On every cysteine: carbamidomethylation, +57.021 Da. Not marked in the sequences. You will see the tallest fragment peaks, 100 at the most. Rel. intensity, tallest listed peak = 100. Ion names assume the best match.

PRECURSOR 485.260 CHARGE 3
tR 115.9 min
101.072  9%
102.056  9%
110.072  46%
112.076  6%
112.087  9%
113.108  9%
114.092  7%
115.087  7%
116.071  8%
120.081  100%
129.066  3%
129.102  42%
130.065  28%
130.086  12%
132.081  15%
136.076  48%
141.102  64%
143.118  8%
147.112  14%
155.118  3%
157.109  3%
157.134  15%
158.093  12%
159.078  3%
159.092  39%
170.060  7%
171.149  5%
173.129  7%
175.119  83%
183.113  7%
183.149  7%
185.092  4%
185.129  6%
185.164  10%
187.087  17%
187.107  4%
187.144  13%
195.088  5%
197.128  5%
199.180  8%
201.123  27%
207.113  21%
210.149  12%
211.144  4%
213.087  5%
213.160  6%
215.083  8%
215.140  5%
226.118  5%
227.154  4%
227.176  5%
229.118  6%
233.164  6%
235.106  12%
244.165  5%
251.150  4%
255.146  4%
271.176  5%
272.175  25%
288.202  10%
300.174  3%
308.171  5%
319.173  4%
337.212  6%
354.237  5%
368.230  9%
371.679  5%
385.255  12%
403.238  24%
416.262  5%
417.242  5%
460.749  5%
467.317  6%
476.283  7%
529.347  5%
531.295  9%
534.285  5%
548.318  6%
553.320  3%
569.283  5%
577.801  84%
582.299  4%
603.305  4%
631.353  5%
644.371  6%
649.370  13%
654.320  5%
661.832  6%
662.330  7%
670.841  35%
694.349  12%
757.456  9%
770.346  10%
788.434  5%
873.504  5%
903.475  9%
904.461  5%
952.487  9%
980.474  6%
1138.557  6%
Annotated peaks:
y1: 175.119
y2: 288.202
y3: 385.255
y4: 548.318
y5: 649.370
y6²⁺: 403.238
y7²⁺: 460.749
y8²⁺: 534.285
y9²⁺: 577.801
y10²⁺: 670.841
b2: 300.174
y1-H2O: 157.109
y1-NH3: 158.093
y2-NH3: 271.176
y3-NH3: 368.230
y4-NH3: 531.295
y5-H2O: 631.353
y6-NH3: 788.434
y7-NH3: 903.475
y9-NH3²⁺: 569.283
y10-H2O²⁺: 661.832
y10-NH3²⁺: 662.330
a2: 272.175
internal-PL-CO: 183.149
internal-SF-CO: 207.113
internal-PL: 211.144
internal-SF: 235.106
imm. R-NH3: 112.087
imm. F: 120.081
imm. Y: 136.076
imm. W: 159.092
Top candidate: LWSFDRTYPLR [confident]
Mods: none; Molecular formula: C69H100N18O17; Monoisotopic mass: 1452.7514 Da; Share of listed intensity explained: 49%; Protein match: TAF5-like RNA polymerase II p300/CBP-associated factor-associated factor 65 kDa subunit 5L (TAF5L, O75529); Protein positions: 410-420; Species: Homo sapiens; Precursor neutral mass: 1452.758 Da; Order not shown by the fragments: none

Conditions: Derived from Homo sapiens. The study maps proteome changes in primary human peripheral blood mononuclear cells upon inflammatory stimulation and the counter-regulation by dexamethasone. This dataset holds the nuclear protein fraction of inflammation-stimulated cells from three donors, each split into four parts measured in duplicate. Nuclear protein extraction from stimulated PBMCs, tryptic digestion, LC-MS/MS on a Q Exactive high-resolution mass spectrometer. The sample: material: peripheral blood mononuclear cells; treatment: inflammatory stimulation; extract: nuclear proteins; method: Q Exactive LC-MS/MS. Protease for the digest: trypsin. MS/MS fragmentation: HCD.